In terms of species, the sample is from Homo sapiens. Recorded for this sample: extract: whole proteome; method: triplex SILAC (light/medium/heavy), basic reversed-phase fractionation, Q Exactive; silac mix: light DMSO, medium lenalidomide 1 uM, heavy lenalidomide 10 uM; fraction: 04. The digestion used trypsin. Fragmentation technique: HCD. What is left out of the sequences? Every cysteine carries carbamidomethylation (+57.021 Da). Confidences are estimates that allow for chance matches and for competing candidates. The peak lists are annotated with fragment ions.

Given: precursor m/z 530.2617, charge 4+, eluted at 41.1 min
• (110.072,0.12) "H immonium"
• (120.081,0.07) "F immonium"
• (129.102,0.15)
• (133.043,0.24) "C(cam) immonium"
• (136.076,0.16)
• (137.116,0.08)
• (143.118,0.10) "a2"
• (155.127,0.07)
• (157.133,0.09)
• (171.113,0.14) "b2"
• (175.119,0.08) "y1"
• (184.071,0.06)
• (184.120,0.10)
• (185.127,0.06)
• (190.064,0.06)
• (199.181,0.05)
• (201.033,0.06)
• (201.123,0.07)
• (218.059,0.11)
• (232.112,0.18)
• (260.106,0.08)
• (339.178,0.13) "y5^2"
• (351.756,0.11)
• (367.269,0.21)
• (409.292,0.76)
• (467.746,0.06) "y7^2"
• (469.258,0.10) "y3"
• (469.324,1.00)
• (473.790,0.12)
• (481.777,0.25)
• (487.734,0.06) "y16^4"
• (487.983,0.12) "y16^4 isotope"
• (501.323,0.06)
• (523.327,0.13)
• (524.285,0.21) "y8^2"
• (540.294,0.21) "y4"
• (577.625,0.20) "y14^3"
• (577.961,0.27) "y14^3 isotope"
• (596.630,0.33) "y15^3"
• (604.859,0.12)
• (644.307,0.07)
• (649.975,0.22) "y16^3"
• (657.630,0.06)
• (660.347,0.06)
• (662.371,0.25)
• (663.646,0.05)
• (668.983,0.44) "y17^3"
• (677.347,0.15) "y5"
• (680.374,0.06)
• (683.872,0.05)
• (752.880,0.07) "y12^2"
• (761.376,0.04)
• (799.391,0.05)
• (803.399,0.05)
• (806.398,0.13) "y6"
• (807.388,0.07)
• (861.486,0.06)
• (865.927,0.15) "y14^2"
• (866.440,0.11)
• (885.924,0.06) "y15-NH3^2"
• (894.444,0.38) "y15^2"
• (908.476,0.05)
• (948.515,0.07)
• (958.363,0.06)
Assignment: LGCGPEGERDIKEHAFFR, 99%
Modifications: only the fixed ones; Precursor mass error: +3.0 ppm; Backbone bonds with an ion: 12 of 17; Taxon: Homo sapiens; Observed mass: 2117.018 Da; Residues the ladder does not order: P5-E6, G7-D10